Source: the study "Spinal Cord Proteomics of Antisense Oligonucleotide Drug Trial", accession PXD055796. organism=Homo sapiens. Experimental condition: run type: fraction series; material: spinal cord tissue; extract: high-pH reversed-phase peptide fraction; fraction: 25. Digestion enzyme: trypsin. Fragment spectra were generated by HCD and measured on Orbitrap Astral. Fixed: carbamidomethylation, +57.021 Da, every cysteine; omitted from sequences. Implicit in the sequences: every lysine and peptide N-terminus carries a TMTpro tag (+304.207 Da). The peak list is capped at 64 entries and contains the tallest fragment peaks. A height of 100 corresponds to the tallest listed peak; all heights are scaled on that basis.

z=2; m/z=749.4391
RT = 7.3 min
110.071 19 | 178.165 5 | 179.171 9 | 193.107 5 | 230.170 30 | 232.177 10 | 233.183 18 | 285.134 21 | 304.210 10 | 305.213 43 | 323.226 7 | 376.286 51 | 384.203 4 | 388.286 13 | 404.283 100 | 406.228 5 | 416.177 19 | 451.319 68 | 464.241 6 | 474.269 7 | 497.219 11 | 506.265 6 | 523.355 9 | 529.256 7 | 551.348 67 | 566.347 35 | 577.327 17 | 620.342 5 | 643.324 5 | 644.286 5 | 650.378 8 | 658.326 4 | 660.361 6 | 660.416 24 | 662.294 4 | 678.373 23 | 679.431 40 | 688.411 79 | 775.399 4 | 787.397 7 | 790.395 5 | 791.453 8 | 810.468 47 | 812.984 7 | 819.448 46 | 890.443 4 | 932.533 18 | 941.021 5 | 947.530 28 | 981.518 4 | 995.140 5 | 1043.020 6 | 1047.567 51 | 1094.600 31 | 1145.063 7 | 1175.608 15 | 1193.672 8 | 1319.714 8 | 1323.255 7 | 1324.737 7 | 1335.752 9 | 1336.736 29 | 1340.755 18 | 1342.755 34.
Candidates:
#1 VFHMLDK, secure, 99%
Modified residues: only the fixed ones; Formula: C57[13C]14H114N12[15N]4O16S; Matched intensity: 68%; Backbone bonds with an ion: 6 of 6; Protein match: Parvalbumin alpha (PVALB, P20472); Species: Homo sapiens; Residues whose order the peaks leave open: none
Fragment annotation: 110.071 is imm(H) | 285.134 is internal-FH | 305.213 is tag ion | 376.286 is a1 | 404.283 is b1 | 416.177 is internal-FHM | 451.319 is y1 | 474.269 is y5^2 | 497.219 is internal-HMLD | 523.355 is a2 | 529.256 is internal-FHML | 551.348 is b2 | 566.347 is y2 | 660.416 is a3 | 679.431 is y3 | 688.411 is b3 | 791.453 is a4 | 810.468 is y4 | 819.448 is b4 | 932.533 is b5 | 947.530 is y5 | 1047.567 is b6 | 1094.600 is y6